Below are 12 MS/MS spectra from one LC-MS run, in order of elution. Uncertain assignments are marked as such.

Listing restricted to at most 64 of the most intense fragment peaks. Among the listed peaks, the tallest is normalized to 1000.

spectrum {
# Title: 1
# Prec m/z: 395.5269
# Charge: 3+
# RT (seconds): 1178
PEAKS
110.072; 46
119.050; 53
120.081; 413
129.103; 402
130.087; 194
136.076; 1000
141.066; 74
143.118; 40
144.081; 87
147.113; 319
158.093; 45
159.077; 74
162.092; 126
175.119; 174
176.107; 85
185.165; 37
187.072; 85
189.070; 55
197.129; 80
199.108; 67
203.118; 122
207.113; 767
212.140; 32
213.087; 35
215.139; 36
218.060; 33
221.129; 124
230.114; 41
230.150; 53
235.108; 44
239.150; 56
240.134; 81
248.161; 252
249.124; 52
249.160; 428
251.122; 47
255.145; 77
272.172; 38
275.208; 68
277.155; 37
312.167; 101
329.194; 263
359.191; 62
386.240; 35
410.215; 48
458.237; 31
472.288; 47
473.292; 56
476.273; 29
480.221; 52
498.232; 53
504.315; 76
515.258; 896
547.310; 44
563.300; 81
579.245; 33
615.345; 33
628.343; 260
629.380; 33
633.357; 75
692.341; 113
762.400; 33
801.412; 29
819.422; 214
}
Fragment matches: 120.081 imm F, 129.103 y1-18, 130.087 y1-17, 147.113 y1, 207.113 a2, 235.108 b2, 275.208 y2, 386.240 y3-17, 410.215 y7^2, 504.315 y4, 615.345 y5-18, 633.357 y5, 762.400 y6, 801.412 y7-18, 819.422 y7
Putative peptide: SFMGEETQKK
Probability: 99%
Intensity explained: 32%
Cleavages seen: 7 of 9
Source protein: SEC14-like protein 4 (Sec14l4, Q8R0F9)

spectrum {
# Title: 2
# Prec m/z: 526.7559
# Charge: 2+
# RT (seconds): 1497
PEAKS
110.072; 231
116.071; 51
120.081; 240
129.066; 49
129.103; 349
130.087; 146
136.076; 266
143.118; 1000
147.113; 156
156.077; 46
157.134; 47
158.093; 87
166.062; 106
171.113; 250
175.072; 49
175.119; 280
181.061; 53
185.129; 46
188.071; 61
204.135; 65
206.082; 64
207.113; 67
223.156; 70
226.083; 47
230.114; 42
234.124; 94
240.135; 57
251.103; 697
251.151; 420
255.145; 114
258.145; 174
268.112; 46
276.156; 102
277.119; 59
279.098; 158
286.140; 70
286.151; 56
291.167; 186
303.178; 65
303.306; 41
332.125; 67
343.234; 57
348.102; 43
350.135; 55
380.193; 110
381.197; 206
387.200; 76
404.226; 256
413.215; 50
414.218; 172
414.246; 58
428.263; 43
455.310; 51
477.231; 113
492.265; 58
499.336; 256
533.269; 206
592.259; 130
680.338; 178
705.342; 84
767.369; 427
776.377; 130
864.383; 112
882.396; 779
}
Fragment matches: 120.081 imm F, 143.118 a2, 158.093 y1-17, 171.113 b2, 175.119 y1, 230.114 internal-TQ, 258.145 a3, 277.119 internal-FE, 286.140 b3, 286.151 y2-17, 303.178 y2, 387.200 y3-17, 404.226 y3, 533.269 y4, 680.338 y5, 767.369 y6, 864.383 y7-18, 882.396 y7
Putative peptide: AVDSFETQR
Probability: 99%
Intensity explained: 44%
Cleavages seen: 7 of 8
Source protein: Tyrosine-protein phosphatase non-receptor type 9 (Ptpn9, O35239)
Likely co-fragmented peptide: DYALDGESGK (2+), giving 147.113 y1, 204.135 y2, 279.098 b2, 291.167 y3, 350.135 b3, 477.231 y5, 592.259 y6, 705.342 y7, 776.377 y8

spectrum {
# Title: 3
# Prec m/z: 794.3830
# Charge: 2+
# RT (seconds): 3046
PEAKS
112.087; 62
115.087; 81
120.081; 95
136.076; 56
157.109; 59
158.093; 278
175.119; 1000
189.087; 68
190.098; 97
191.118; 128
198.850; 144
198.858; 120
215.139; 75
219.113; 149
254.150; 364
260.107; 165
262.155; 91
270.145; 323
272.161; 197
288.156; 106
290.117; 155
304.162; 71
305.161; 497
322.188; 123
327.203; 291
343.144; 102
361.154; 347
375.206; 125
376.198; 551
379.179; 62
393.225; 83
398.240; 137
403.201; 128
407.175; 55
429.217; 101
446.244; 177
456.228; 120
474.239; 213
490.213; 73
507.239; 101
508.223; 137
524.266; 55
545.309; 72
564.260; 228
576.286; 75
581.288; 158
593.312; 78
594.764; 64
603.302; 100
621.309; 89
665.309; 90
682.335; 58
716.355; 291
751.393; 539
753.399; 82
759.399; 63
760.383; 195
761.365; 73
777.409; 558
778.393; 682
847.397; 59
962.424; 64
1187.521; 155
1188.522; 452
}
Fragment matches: 112.087 imm R-17, 157.109 y1-18, 158.093 y1-17, 175.119 y1, 189.087 b2, 270.145 b3-18, 288.156 b3, 304.162 y2, 1187.521 y10
Putative peptide: TSVLPEDQDVAEER
Probability: 90%
Intensity explained: 18%
Cleavages seen: 5 of 13
Source protein: Phospholipid-transporting ATPase ABCA3 (Abca3, Q8R420)

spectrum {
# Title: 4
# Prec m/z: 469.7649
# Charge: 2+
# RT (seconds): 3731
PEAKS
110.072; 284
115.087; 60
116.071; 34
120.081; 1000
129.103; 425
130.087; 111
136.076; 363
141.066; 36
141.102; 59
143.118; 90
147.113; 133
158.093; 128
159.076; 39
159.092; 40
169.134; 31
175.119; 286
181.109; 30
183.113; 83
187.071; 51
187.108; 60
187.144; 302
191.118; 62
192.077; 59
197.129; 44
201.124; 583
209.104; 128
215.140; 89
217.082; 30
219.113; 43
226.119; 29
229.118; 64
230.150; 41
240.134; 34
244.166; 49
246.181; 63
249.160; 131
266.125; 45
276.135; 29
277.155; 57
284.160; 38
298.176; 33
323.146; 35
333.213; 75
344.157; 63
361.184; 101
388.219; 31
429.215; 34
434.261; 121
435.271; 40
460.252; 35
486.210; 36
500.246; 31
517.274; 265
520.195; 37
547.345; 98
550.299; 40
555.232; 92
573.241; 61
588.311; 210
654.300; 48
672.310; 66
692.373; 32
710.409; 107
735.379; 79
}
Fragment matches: 129.103 y1-18, 130.087 y1-17, 136.076 imm Y, 147.113 y1, 201.124 a2, 229.118 b2, 246.181 y2, 333.213 y3, 434.261 y4, 547.345 y5, 710.409 y6
Putative peptide: DLYITSVK
Probability: 99%
Intensity explained: 30%
Cleavages seen: 6 of 7
Source protein: Intraflagellar transport protein 80 homolog (Ift80, Q8K057)

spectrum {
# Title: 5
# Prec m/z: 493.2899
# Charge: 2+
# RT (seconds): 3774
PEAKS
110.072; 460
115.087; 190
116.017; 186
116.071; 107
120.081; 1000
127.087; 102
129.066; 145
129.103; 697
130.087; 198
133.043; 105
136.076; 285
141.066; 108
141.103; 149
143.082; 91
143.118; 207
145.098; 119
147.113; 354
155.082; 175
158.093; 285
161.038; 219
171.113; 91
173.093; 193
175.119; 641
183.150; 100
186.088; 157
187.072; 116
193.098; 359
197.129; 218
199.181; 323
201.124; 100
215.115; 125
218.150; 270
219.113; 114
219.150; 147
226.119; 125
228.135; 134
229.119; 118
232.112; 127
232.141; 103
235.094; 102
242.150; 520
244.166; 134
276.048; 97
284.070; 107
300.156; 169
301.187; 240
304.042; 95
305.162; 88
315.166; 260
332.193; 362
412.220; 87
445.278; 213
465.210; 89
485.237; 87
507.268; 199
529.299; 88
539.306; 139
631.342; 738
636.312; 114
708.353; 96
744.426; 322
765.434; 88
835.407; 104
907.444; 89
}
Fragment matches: 129.066 b2, 129.103 y1-18, 130.087 y1-17, 147.113 y1, 201.124 y2-17, 218.150 y2, 242.150 b3, 300.156 internal-LGE, 315.166 y3-17, 332.193 y3, 445.278 y4, 631.342 y6, 744.426 y7
Putative peptide: GALLGEINAK
Probability: 99%
Intensity explained: 33%
Cleavages seen: 7 of 9
Source protein: Microtubule-actin cross-linking factor 1, isoforms 1/2/3/4 (Macf1, Q9QXZ0)

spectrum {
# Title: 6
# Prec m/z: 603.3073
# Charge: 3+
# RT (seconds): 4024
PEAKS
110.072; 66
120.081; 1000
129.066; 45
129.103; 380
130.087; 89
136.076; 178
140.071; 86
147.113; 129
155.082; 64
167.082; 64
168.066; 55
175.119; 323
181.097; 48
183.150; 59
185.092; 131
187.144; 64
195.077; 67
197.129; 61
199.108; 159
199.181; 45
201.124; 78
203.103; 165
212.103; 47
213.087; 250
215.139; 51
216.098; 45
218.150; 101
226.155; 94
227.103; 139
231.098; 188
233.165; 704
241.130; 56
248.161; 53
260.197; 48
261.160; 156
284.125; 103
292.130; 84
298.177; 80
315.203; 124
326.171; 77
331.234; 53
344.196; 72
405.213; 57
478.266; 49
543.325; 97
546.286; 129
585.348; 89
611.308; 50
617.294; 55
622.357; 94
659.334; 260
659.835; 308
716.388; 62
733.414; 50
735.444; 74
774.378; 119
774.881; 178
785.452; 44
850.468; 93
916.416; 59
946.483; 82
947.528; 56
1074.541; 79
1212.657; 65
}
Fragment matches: 120.081 imm F, 175.119 y1, 233.165 a2, 261.160 b2, 284.125 internal-PEG, 344.196 b3-18, 546.286 y10^2, 585.348 y5-17, 659.334 y12^2, 659.835 y12^2 13C, 716.388 y6-17, 733.414 y6, 946.483 y8-17, 1074.541 y10-17
Putative peptide: FITEPEGATEMGTLRR
Probability: 90%
Intensity explained: 43%
Cleavages seen: 5 of 15
Source protein: Cingulin (Cgn, P59242)

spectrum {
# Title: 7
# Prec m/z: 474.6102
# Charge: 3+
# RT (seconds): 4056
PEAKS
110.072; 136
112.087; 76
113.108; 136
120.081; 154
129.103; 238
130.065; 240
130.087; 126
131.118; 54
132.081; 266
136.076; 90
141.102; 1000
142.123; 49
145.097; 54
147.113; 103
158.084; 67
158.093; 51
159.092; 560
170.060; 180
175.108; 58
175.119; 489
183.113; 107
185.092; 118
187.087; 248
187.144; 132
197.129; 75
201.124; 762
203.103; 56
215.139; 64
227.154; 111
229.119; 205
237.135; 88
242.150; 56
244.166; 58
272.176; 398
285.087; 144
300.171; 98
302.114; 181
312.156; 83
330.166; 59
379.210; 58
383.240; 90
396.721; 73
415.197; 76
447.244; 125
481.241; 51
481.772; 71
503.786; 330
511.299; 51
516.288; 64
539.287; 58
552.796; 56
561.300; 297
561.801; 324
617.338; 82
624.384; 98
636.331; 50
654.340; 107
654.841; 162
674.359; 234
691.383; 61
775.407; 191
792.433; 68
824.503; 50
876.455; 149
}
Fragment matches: 110.072 imm H, 129.103 y1-18, 130.087 y1-17, 147.113 y1, 242.150 b2, 383.240 y3, 511.299 y4, 624.384 y5, 824.503 y7
Putative peptide: IQQVETVLQHVK
Probability: 90%
Intensity explained: 9%
Cleavages seen: 6 of 11
Source protein: Nesprin-2 (Syne2, Q6ZWQ0)

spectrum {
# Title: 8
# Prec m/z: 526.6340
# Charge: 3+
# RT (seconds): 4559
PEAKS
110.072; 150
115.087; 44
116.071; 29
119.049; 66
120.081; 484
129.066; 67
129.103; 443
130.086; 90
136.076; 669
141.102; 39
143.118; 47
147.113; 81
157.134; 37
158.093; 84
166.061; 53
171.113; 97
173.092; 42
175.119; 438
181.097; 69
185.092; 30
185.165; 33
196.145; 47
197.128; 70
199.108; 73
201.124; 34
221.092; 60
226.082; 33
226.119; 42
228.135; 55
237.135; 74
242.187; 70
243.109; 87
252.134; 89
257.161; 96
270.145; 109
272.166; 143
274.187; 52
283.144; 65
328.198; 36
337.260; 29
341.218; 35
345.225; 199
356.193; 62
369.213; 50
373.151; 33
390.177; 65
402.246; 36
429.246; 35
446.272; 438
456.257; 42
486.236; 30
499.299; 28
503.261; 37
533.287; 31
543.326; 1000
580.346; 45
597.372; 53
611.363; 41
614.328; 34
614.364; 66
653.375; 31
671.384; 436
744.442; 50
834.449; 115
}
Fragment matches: 120.081 imm F, 129.066 internal-GA, 136.076 imm Y, 143.118 internal-AV-28, 158.093 y1-17, 171.113 internal-AV, 173.092 internal-TA, 175.119 y1, 181.097 internal-PT-18, 199.108 internal-PT, 221.092 internal-YG, 226.119 internal-GAP, 228.135 internal-IN, 242.187 b2, 243.109 internal-NQ, 252.134 internal-APT-18, 257.161 y2-17, 270.145 internal-APT, 272.166 y5^2, 274.187 y2, 328.198 y3-17, 337.260 b3-18, 345.225 y3, 356.193 internal-INQ, 369.213 internal-PTAV, 390.177 internal-NQF, 429.246 y4-17, 446.272 y4, 503.261 internal-INQF, 543.326 y5, 580.346 b5-17, 597.372 b5, 614.364 y6, 653.375 y7-18, 671.384 y7, 744.442 b6, 834.449 y8
Putative peptide: LKINQFYGAPTAVR
Probability: 99%
Intensity explained: 76%
Cleavages seen: 10 of 13
Source protein: Acetyl-coenzyme A synthetase 2-like, mitochondrial (Acss1, Q99NB1)

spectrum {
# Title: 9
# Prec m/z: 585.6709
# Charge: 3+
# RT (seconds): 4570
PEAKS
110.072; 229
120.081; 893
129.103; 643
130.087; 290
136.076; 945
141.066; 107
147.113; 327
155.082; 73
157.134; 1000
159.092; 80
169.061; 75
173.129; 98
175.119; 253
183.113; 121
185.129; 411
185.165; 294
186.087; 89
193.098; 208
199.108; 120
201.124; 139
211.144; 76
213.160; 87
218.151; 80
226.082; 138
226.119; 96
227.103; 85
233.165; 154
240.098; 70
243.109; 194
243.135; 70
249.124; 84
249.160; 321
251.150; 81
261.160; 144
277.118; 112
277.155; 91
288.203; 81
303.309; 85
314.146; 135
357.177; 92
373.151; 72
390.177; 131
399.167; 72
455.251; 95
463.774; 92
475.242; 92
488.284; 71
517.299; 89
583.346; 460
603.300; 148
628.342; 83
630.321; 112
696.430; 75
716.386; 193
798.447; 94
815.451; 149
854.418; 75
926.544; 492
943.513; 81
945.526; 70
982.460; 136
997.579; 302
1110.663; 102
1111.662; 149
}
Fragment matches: 120.081 imm F, 129.103 y1-18, 130.087 y1-17, 147.113 y1, 157.134 a2, 185.129 b2, 201.124 y2-17, 218.151 y2, 226.119 internal-APG, 314.146 internal-ANQ, 390.177 internal-NQF, 463.774 y9^2, 517.299 y5, 926.544 y9, 997.579 y10, 1110.663 y11
Putative peptide: ALANQFLAPGRVPTTAK
Probability: 90%
Intensity explained: 43%
Cleavages seen: 7 of 16
Source protein: Vesicle transport protein USE1 (Use1, Q9CQ56)

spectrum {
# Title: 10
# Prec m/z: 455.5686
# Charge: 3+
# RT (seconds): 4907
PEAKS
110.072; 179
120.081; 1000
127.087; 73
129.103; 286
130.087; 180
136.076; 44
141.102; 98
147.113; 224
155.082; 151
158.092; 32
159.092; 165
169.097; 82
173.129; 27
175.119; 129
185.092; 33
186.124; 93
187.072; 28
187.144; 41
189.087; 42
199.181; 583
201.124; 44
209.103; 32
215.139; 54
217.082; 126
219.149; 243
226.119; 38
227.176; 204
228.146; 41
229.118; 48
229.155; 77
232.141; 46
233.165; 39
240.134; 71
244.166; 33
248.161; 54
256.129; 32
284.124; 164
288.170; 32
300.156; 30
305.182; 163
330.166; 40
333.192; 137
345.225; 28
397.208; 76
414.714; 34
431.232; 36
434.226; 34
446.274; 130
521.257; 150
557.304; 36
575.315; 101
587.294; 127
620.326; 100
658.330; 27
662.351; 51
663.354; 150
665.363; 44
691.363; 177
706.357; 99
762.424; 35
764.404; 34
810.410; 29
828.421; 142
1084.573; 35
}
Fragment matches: 158.092 y1-17, 175.119 y1, 232.141 y2, 345.225 y3, 446.274 y4, 557.304 y5-18, 575.315 y5, 706.357 y6
Putative peptide: SGNVTTVMETIGR
Probability: 90%
Intensity explained: 9%
Cleavages seen: 6 of 12
Source protein: Complex I assembly factor ACAD9, mitochondrial (Acad9, Q8JZN5)

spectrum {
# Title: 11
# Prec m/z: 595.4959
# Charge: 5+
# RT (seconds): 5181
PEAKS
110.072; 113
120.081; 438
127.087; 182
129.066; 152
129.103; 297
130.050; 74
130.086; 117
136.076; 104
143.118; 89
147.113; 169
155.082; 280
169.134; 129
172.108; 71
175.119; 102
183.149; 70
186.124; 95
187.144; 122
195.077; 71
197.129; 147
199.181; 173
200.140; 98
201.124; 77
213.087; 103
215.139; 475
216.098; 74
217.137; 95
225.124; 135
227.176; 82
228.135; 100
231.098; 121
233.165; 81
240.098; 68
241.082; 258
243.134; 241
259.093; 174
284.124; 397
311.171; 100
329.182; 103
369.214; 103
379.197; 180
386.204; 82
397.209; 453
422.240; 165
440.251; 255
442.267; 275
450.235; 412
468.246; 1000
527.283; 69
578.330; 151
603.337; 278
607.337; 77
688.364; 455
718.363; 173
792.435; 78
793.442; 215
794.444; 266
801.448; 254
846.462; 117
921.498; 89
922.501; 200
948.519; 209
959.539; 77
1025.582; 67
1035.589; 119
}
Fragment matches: 110.072 imm H, 129.103 y1-18, 130.086 y1-17, 136.076 imm Y, 147.113 y1, 201.124 b2, 311.171 b3-18, 329.182 b3, 442.267 b4, 603.337 y4, 718.363 y5, 846.462 y6, 959.539 y7
Putative peptide: LSQLEEELEEEQNNSELLKDHYRK
Probability: 90%
Intensity explained: 17%
Cleavages seen: 8 of 23
Source protein: Myosin-14 (Myh14, Q6URW6)

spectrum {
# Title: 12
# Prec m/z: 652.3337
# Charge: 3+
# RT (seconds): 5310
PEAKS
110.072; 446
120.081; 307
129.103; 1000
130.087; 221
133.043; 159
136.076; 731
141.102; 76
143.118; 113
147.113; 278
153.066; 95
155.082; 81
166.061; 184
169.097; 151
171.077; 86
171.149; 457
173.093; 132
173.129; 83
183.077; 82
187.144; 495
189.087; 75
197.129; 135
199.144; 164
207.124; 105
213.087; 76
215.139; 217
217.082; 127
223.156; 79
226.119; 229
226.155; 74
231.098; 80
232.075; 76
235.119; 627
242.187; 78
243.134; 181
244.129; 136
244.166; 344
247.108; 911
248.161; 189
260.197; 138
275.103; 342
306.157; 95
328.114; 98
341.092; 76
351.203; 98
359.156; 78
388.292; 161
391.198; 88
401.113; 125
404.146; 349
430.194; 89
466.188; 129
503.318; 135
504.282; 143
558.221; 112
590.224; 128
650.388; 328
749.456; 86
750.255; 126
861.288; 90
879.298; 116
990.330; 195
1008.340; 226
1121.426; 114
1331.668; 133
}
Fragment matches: 110.072 imm H, 129.103 y1-18, 130.087 y1-17, 147.113 y1, 171.149 a2, 199.144 b2, 248.161 y2
Putative peptide: VVSEPAMGHSDLLELETK
Probability: 60%

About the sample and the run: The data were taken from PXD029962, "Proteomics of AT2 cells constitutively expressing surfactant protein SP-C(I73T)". This one is from Mus musculus. AT2 cells isolated, proteins extracted by MPLEx, reduced, alkylated, trypsin digested, C18 desalted; nanoLC (70 cm C18) on Q Exactive HF-X, data-dependent HCD, label-free. The sample: strain: C57BL/6J; material: isolated lung alveolar type 2 cells; genotype: Sftpc I73T knock-in (I73T/CreERT). Protease for the digest: trypsin. Acquired with HCD fragmentation.